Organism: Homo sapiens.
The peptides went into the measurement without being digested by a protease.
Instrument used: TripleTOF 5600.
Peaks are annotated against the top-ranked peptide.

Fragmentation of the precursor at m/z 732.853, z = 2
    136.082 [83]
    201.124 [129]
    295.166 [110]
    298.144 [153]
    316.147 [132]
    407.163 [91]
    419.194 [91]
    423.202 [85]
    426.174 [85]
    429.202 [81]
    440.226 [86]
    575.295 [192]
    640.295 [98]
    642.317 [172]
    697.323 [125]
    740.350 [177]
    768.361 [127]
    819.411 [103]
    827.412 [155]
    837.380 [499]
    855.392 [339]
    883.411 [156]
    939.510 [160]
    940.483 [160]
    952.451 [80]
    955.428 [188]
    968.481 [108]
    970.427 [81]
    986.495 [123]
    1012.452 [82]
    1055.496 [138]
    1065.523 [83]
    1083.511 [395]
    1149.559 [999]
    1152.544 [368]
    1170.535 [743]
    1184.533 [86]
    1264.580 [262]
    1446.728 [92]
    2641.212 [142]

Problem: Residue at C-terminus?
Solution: The residue is tyrosine (Y).

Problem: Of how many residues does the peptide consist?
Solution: Its length is 14 residues.

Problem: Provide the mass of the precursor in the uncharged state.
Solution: Subtract 1.00728 from the m/z and multiply the result by 2: 1463.691 Da.

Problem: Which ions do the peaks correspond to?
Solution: y(2) +LY at 295.166; y(11) at 1149.559; y(12) +D at 1264.580; b(2) +VT at 201.124; b(3) +D at 316.147; b(11) at 1083.511; b(12) +S at 1170.535; b(13)++ +L at 642.317; b(3)-H2O at 298.144; b(12)-H2O at 1152.544; int(PGER) at 440.226

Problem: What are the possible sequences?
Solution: VTDPGEREAGASLY
Conf.: firm, 99%

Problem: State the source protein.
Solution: Piezo-type mechanosensitive ion channel component 1 (PIEZO1, Q92508), residues 1625 to 1638.

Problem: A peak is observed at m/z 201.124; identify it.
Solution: The m/z 201.124 peak is b(2), meaning the first 2 residues (VT), charge 1+.